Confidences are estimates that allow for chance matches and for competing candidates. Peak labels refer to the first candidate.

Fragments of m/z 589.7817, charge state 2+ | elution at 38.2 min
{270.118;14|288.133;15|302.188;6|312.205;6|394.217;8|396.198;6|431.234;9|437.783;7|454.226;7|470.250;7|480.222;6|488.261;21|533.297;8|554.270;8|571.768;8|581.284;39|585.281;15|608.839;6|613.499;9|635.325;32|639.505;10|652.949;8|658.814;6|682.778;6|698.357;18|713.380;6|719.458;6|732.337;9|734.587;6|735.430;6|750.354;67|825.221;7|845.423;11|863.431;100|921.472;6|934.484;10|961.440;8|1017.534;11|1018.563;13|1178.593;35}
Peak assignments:
- 431.234: y3
- 488.261: y4
- 635.325: y5
- 750.354: y6
- 863.431: y7
- 470.250: y4-H2O
- 732.337: y6-H2O
- 845.423: y7-H2O
- 288.133: a2
Likeliest peptide: EWLDFGHKF (firm)
Mods: none; Elemental formula: C58H75N13O14; Calculated monoisotopic mass: 1177.5556 Da; Precursor mass error: -5.8 ppm; Intensity explained: 46%; Bonds covered: 5 of 8; Protein match: Phosphatidylinositol-3,5-bisphosphate 3-phosphatase MTMR3 (MTMR3, Q13615); Protein's organism: Homo sapiens; Measured neutral mass: 1177.549 Da

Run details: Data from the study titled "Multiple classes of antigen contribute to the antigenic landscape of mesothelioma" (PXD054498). Organism(s): Homo sapiens. Experimental condition: material: pleural effusion cells; clinical group: epithelioid malignant pleural mesothelioma; extract: HLA class I peptides (W6/32 immunoprecipitation). There was no protease digestion in this experiment. Acquisition was done on Bruker Daltonics timsTOF series.